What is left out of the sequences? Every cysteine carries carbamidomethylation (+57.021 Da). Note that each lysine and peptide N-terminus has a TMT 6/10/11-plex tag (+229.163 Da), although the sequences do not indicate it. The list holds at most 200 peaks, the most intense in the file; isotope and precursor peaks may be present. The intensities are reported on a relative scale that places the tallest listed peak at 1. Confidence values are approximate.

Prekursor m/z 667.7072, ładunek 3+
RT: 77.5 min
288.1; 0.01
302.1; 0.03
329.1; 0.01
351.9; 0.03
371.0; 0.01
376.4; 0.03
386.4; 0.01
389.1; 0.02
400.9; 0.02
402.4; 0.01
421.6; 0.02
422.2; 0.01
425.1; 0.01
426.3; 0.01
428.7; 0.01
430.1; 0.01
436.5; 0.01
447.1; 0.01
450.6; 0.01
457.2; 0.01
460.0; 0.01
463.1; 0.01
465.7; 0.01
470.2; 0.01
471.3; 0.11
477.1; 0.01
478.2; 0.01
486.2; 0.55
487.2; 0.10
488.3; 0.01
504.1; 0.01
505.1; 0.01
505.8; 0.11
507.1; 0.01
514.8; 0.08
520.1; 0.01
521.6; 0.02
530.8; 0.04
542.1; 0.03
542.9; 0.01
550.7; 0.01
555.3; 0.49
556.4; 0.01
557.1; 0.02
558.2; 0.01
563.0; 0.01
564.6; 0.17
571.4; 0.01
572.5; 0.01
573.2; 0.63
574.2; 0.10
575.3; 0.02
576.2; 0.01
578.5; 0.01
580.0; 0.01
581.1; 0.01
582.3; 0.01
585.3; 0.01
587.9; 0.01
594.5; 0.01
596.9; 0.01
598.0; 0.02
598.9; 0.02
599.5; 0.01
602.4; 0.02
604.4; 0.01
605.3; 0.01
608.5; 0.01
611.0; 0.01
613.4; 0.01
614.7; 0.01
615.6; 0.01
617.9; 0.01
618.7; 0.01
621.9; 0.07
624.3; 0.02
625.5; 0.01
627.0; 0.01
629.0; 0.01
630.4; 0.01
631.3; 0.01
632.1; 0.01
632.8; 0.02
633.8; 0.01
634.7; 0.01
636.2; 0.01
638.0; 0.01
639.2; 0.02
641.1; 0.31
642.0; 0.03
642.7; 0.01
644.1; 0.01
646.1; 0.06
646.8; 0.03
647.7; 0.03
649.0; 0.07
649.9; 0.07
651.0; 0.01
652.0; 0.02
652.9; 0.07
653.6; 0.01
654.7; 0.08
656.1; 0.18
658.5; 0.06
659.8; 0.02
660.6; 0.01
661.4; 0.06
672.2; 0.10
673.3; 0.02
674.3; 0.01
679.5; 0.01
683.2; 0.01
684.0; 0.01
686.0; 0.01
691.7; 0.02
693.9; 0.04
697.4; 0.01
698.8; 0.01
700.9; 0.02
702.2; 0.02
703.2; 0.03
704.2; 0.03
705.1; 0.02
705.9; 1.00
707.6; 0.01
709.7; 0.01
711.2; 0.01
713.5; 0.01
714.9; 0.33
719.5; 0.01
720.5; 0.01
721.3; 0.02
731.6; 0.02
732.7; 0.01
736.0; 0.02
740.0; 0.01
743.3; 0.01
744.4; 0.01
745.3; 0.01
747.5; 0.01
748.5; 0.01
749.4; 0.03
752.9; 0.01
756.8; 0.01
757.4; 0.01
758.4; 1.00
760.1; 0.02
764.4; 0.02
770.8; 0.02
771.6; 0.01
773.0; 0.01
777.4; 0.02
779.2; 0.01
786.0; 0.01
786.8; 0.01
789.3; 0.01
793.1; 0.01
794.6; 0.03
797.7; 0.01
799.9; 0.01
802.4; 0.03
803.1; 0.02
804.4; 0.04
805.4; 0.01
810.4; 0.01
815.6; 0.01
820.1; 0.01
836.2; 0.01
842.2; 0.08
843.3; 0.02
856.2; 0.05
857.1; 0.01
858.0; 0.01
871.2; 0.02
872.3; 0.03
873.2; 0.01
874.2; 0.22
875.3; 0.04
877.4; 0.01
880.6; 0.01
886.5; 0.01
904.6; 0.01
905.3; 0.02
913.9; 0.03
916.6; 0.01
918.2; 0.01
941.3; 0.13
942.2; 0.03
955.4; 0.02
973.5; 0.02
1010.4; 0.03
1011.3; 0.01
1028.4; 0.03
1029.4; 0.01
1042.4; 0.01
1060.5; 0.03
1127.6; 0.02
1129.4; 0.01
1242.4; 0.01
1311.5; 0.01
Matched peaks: 486.2 = y4, 573.2 = y5 +S, 672.2 = y6 +V, 874.2 = y8 +DS, 973.5 = y9 +V, 1060.5 = y10 +S, 530.8 = y10++, 842.2 = b6, 941.3 = b7 +V, 471.3 = b7++, 1028.4 = b8 +S, 514.8 = b8++, 1127.6 = b9 +V, 564.6 = b9++, 714.9 = b12++ +DSV, 758.4 = b13++ +S, 913.9 = b16++ +PTL, 1010.4 = b8-H2O, 505.8 = b8-H2O++, 555.3 = b9-H2O++, 656.1 = b11-H2O++, 705.9 = b12-H2O++, 574.2 = y5 13C, 673.3 = y6 13C, 843.3 = b6 13C, 875.3 = y8 13C, 942.2 = b7 13C, 1011.3 = b8-H2O 13C, 1029.4 = b8 13C
Match: LLEEGAVSVDSVSPTLR - very strong, 99%
Calculated mass: 2000.0993 Da
Explained intensity: 64%
Backbone bonds with an ion: 8 of 16
Organism: Mus musculus
Precursor neutral mass: 2000.100 Da

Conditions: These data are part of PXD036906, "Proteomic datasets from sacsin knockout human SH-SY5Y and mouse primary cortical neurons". The origin of the sample is Mus musculus. Digestion: trypsin. Which fragmentation method? CID. Low-resolution MS/MS; allow 0.5 m/z on fragment masses.